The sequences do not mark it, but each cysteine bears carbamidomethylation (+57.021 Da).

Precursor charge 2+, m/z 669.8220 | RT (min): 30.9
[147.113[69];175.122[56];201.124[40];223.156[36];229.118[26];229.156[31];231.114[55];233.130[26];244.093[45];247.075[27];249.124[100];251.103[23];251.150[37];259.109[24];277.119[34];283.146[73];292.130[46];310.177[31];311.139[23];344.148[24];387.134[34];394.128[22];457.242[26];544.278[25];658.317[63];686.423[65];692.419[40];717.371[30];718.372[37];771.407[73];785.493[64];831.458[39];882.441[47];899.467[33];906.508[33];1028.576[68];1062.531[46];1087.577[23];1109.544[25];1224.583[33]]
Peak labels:
mz,ion
147.11,y(1)
310.18,y(2)
457.24,y(3)
544.28,y(4)
658.32,y(5)
771.41,y(6)
899.47,y(7)
1062.53,y(8)
277.12,b(2)
882.44,y(7)-NH3
259.11,b(2)-H2O
249.12,a(2)
Ranked matches:
  EFYQINSFYK 99%
Modified residues: none | Formula: C65H87N13O18 | Precursor error: +0.2 ppm | Intensity explained: 35% | Bonds covered: 8 of 9 | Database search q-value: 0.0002 | Residues the ladder does not order: E1-F2

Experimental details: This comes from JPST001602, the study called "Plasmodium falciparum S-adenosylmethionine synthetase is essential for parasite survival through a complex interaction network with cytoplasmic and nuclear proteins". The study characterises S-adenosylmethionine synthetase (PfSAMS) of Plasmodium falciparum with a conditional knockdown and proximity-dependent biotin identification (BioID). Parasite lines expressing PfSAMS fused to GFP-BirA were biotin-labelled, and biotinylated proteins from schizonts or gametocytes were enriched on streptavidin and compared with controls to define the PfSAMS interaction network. Recorded for this sample: organism: Plasmodium falciparum; strain: NF54; extract: streptavidin pull-down of biotinylated proteins; method: nanoLC-MS/MS Orbitrap Exploris 480 DDA positive mode. The protease here was trypsin. The fragmentation method was HCD.